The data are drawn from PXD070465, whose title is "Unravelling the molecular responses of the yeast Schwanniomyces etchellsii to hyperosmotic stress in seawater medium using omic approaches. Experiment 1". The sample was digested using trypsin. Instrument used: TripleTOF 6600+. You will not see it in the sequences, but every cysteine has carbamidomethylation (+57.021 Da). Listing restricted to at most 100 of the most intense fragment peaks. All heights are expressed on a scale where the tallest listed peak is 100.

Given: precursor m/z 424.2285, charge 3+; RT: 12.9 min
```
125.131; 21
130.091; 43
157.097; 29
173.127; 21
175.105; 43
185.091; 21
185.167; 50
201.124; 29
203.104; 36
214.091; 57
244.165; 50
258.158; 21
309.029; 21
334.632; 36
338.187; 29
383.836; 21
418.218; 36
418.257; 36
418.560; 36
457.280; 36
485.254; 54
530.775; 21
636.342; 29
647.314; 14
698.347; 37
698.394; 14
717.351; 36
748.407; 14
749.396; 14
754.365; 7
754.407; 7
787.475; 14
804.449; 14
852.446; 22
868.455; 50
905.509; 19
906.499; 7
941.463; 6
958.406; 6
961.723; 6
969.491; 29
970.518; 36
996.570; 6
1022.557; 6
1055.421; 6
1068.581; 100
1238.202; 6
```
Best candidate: TTVTGIEM[Oxidation]FKK - 0.90
Error: -0.2 ppm; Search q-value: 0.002
Peak annotations:
- 1068.581: y9
- 485.254: y8^2+
- 868.455: y7
- 175.105: a2
- 698.347: y5
- 418.218: parent-H2O^3+
- 203.104: b2
- 418.560: parent-NH3^3+
- 969.491: y8
- 185.091: b2-H2O
- 905.509: y8-CH4SO